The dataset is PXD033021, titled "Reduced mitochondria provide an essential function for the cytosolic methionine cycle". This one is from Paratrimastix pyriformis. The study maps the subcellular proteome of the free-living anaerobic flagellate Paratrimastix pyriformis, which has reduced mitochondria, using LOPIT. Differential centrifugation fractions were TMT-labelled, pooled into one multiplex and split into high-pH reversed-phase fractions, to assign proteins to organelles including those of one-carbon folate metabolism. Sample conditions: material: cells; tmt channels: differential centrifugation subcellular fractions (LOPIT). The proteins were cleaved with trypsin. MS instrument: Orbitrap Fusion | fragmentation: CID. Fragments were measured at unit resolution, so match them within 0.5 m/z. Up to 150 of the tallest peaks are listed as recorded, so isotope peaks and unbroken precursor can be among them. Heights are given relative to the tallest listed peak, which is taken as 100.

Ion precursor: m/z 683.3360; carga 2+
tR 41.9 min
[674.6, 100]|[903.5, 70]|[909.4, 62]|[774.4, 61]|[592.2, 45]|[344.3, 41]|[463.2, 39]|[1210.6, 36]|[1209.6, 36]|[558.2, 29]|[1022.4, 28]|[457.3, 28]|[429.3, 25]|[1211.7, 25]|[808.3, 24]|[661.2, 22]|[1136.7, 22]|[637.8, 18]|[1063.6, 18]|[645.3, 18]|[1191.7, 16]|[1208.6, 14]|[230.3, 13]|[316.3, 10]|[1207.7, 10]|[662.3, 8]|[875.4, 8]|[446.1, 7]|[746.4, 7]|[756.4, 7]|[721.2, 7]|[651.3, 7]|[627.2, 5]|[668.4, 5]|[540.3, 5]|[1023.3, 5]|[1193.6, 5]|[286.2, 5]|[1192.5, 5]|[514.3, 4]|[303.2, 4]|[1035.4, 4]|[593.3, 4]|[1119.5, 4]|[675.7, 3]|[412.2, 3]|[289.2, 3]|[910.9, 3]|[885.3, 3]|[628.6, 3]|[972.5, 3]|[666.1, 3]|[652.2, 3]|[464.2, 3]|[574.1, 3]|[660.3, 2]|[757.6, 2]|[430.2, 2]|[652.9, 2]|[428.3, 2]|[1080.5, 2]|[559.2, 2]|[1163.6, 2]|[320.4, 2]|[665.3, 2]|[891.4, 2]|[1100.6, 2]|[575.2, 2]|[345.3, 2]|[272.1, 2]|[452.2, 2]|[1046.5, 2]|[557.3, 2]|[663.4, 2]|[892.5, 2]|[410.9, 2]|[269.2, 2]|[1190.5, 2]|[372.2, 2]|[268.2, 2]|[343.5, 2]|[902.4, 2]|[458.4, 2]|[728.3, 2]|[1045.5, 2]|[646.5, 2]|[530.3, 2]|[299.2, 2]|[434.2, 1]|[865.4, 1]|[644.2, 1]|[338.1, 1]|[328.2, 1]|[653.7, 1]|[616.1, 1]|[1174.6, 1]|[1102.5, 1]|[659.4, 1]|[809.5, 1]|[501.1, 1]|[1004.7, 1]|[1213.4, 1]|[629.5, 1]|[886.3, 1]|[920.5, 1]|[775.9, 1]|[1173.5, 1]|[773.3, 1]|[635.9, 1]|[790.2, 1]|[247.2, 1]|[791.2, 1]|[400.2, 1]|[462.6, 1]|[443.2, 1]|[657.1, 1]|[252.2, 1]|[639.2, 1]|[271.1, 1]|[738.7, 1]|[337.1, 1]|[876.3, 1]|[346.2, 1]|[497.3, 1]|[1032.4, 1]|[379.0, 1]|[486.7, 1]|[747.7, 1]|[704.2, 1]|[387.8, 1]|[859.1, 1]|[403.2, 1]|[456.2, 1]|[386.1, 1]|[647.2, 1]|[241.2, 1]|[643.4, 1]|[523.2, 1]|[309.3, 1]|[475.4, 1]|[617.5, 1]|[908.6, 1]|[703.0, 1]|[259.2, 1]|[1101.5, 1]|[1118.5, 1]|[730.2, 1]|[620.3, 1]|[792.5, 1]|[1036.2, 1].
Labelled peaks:
- y_2 +QR, 303.2
- y_3 +C[Carbamidomethyl], 463.2
- y_4 +E, 592.2
- y_5 +E, 721.2
- y_6 +S, 808.3
- y_7 +T, 909.4
- y_8 +I, 1022.4
- b_1 +[TMT6plex]-N, 344.3
- b_2 +I, 457.3
- b_3 +T, 558.2
- b_4 +S, 645.3
- b_5 +E, 774.4
- b_6 +E, 903.5
- b_7 +C[Carbamidomethyl], 1063.6
- b_8 +Q, 1191.7
- y_2-NH3, 286.2
- y_7-H2O, 891.4
- b_3-H2O, 540.3
- b_4-H2O, 627.2
- b_5-H2O, 756.4
- a_1, 316.3
- a_2, 429.3
- a_8, 1163.6
- precursor-H2O 2+, 674.6
- b_2 M+1, 458.4
- y_3 M+1, 464.2
- b_3 M+1, 559.2
- y_4 M+1, 593.3
- b_4 M+1, 646.5
- b_5-H2O M+1, 757.6
- y_6 M+1, 809.5
- y_8 M+1, 1023.3
- b_8 M+1, 1192.5
Interpretation: [TMT6plex]-NITSEEC[Carbamidomethyl]QR (very high)
Molecular formula: C51[13C]4H93N16[15N]O21S | Theoretical neutral mass: 1364.6557 Da | Explained intensity: 63% | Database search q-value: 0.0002 | Source protein: Ornithine aminotransferase (PAPYR_2291, A0ABQ8URU6)